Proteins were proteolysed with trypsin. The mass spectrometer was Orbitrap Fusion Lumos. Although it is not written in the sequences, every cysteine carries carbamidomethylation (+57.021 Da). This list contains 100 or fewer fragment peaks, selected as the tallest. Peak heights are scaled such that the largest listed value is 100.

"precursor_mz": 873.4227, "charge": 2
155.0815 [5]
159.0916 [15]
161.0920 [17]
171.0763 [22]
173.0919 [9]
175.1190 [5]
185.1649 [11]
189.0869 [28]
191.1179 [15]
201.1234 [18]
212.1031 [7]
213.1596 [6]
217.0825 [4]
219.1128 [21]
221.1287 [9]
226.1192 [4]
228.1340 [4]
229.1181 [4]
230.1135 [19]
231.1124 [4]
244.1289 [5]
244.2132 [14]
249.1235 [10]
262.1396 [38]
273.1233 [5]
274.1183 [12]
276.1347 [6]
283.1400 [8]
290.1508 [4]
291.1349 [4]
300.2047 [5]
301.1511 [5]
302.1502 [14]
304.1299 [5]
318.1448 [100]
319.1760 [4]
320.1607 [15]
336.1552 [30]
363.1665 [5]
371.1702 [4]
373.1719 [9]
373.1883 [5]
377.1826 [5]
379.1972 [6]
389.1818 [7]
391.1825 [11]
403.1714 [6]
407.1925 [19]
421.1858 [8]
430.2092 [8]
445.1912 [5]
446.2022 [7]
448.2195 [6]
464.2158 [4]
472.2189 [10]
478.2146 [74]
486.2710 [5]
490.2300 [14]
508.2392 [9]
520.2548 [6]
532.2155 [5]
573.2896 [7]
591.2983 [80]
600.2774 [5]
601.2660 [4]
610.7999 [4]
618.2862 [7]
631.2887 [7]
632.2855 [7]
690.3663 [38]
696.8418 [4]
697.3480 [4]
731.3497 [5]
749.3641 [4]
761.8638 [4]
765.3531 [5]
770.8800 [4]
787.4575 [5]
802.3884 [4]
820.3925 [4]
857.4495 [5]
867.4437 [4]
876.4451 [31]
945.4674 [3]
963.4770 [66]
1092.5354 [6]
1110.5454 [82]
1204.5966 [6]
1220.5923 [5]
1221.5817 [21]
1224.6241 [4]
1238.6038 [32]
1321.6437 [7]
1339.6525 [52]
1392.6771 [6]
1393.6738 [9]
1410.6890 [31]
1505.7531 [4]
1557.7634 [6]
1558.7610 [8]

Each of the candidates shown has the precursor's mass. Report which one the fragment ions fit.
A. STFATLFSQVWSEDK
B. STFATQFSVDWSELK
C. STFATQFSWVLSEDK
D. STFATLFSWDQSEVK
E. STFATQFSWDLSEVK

C, STFATQFSWVLSEDK. Matched b and y ions: 11 for A, 11 for B, 16 for C, 8 for D and 12 for E.

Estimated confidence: confident
Fragment matches: 318.1448 -> b3-H2O | 1110.5454 -> y9 | 591.2983 -> y5 | 478.2146 -> y4 | 963.4770 -> y8 | 1339.6525 -> y11 | 690.3663 -> y6 | 262.1396 -> y2 | 1238.6038 -> y10 | 1410.6890 -> y12 | 876.4451 -> y7 | 336.1552 -> b3 | 189.0869 -> b2 | 171.0763 -> b2-H2O | 219.1128 -> int(FA) | 1221.5817 -> y10-NH3 | 407.1925 -> b4 | 230.1135 -> int(TQ) | 201.1234 -> int(LS) | 161.0920 -> a2 | 191.1179 -> int(FA-CO) | 159.0916 -> Imm-W | 320.1607 -> int(TFA) | 490.2300 -> b5-H2O | 302.1502 -> int(TFA-H2O) | 274.1183 -> int(SW) | 391.1825 -> y3 | 185.1649 -> int(VL-CO) | 249.1235 -> int(TF) | 173.0919 -> int(AT) | 373.1719 -> y3-H2O | 1393.6738 -> y12-NH3 | 221.1287 -> int(TF-CO) | 508.2392 -> b5 | 421.1858 -> int(FSW) | 430.2092 -> y7-NH3++ | 1558.7610 -> y13 13C | 283.1400 -> int(ATQ-H2O) | 618.2862 -> b6-H2O | 389.1818 -> b4-H2O | 212.1031 -> int(TQ-H2O) | 573.2896 -> y5-H2O | 1321.6437 -> y11-H2O | 448.2195 -> int(FATQ) | 520.2548 -> int(FSWV) | 1557.7634 -> y13 | 276.1347 -> int(QF) | 1392.6771 -> y12-H2O | 379.1972 -> a4 | 213.1596 -> int(VL) | 1092.5354 -> y9-H2O | 765.3531 -> b7-H2O | 373.1883 -> int(SWV) | 1220.5923 -> y10-H2O | 244.1289 -> y2-H2O | 377.1826 -> int(TQF) | 363.1665 -> int(QFS) | 445.1912 -> int(LSED) | 486.2710 -> int(SWVL) | 301.1511 -> int(ATQ) | 155.0815 -> int(AT-H2O) | 231.1124 -> int(TF-H2O) | 697.3480 -> y12-H2O++ 13C | 610.7999 -> y10-H2O++ | 696.8418 -> y12-H2O++ | 464.2158 -> int(TQFS) | 217.0825 -> int(SE) | 945.4674 -> y8-H2O